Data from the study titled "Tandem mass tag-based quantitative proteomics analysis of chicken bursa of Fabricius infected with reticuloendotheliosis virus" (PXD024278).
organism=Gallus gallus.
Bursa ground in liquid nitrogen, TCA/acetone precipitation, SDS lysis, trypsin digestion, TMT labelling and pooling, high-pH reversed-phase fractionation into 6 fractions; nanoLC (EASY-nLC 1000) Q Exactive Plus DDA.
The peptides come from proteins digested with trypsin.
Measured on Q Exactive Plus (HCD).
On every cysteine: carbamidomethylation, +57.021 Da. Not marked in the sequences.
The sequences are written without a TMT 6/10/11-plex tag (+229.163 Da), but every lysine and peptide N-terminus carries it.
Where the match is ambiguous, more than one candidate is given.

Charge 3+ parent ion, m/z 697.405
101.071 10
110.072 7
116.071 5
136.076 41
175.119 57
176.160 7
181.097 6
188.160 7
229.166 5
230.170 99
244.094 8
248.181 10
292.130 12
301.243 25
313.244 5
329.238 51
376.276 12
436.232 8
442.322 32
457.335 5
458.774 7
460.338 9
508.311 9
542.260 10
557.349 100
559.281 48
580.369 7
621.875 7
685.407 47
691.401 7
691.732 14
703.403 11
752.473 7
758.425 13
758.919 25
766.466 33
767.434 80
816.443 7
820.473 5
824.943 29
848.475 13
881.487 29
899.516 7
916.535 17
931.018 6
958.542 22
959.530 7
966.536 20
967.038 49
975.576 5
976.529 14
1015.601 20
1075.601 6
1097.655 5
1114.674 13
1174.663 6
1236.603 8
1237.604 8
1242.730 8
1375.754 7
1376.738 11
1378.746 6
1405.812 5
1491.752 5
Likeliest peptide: VIN(+0.98)QYQVVKPSAER
Reliability: high
Mods: deamidation on N3 | Molecular formula: C88[13C]8H158N22[15N]2O27 | Source protein: Ubiquitin carboxyl-terminal hydrolase 10 (USP10, Q5ZJN4) | Protein positions: 759-772 | Order not shown by the fragments: P10-E13
Peaks accounted for:
  101.07 imm(Q)
  136.08 imm(Y)
  175.12 y1
  230.17 tag ion
  244.09 int(N(+0.98)Q)
  292.13 int(QY)
  301.24 a1
  329.24 b1
  442.32 b2
  457.34 int(VK)
  458.77 y6^2+
  508.31 y7^2+
  542.26 y5-17
  557.35 b3
  559.28 y5
  621.88 y9^2+
  685.41 b4
  691.40 parent-18^3+
  691.73 parent-17^3+
  703.40 y10^2+
  758.43 y11-18^2+
  758.92 y11-17^2+
  766.47 b9^2+
  767.43 y11^2+
  820.47 a5
  824.94 y12^2+
  848.48 b5
  881.49 y13^2+
  899.52 y6-17
  916.54 y6
  958.54 b13^2+
  976.53 b6
  1015.60 y7
  1075.60 b7
  1097.66 y8-17
  1114.67 y8
  1174.66 b8
  1242.73 y9
  1405.81 y10